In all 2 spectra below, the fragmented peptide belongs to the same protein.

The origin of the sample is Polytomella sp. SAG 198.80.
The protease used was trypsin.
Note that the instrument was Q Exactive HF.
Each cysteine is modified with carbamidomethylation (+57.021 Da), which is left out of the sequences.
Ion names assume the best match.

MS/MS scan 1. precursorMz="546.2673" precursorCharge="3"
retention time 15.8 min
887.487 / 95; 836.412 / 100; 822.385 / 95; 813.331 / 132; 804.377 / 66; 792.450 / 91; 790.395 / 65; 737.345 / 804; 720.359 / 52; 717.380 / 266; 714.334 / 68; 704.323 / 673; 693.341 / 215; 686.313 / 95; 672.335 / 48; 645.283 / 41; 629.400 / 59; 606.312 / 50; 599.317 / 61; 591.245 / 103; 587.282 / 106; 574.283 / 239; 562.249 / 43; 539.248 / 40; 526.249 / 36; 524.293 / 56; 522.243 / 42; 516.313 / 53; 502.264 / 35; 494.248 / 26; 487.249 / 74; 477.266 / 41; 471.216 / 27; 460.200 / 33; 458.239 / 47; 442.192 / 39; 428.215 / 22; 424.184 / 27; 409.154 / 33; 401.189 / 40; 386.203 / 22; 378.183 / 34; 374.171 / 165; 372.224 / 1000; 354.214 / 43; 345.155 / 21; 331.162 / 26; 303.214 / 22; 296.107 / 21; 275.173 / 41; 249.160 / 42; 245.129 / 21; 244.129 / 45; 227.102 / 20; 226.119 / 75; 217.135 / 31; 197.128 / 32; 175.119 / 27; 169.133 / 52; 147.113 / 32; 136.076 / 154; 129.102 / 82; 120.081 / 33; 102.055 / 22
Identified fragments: 147.113 -> y1 +K, 275.173 -> y3 +GA, 372.224 -> y4 +P, 487.249 -> y5 +D, 244.129 -> y5++, 574.283 -> y6 +S, 737.345 -> y7 +Y, 836.412 -> y8 +V, 331.162 -> b3 +SDK, 428.215 -> b4 +P, 704.323 -> b6 +FE, 401.189 -> b7++ +P, 129.102 -> y1-H2O, 354.214 -> y4-H2O, 458.239 -> y9-H2O++, 686.313 -> b6-H2O, 169.133 -> int. PV-CO, 197.128 -> int. PV, 217.135 -> int. PF-CO, 226.119 -> int. PGA, 227.102 -> int. EP, 245.129 -> int. PF, 374.171 -> int. PFE, 502.264 -> int. KPFE, 562.249 -> int. PVYSD, 102.055 -> E immonium, 120.081 -> F immonium, 136.076 -> Y immonium
Top hit: SDKPFEPVYSDPGAK - secure

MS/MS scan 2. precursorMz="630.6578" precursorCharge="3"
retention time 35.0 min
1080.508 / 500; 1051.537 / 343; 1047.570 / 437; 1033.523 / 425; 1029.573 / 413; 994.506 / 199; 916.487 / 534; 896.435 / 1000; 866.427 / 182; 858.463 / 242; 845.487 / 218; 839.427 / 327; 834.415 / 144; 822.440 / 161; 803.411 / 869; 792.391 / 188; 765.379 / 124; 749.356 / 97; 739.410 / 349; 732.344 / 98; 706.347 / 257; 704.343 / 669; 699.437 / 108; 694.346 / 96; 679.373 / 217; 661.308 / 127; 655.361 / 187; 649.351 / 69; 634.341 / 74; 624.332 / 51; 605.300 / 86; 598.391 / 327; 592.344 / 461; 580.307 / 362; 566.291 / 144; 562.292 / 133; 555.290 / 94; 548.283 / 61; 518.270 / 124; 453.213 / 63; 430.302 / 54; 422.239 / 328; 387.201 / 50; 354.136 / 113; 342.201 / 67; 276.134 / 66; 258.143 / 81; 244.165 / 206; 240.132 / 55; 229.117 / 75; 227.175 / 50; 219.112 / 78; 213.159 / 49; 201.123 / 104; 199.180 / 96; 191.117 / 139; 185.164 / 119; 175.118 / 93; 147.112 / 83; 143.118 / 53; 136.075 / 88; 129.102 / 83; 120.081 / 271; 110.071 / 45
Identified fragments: 147.112 -> y1 +K, 422.239 -> y3 +FQ, 592.344 -> y5 +GI, 739.410 -> y6 +F, 227.175 -> b2 +LL, 580.307 -> b5 +THD, 679.373 -> b6 +V, 896.435 -> b8 +CG, 129.102 -> y1-H2O, 258.143 -> y2-NH3, 822.440 -> y7-H2O, 704.343 -> y13-H2O++, 562.292 -> b5-H2O, 199.180 -> a2, 110.071 -> H immonium, 120.081 -> F immonium
Top hit: LLTHDVCGPGTFGIFQK - secure

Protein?
Aconitase/3-isopropylmalate dehydratase large subunit alpha/beta/alpha domain-containing protein (PPAR00522_LOCUS15009, A0A7S0YKB9, Polytomella parva).

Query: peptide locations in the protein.
LLTHDVCGPGTFGIFQK (71-87), SDKPFEPVYSDPGAK (293-307).

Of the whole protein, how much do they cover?
32 out of 483 residues (7%).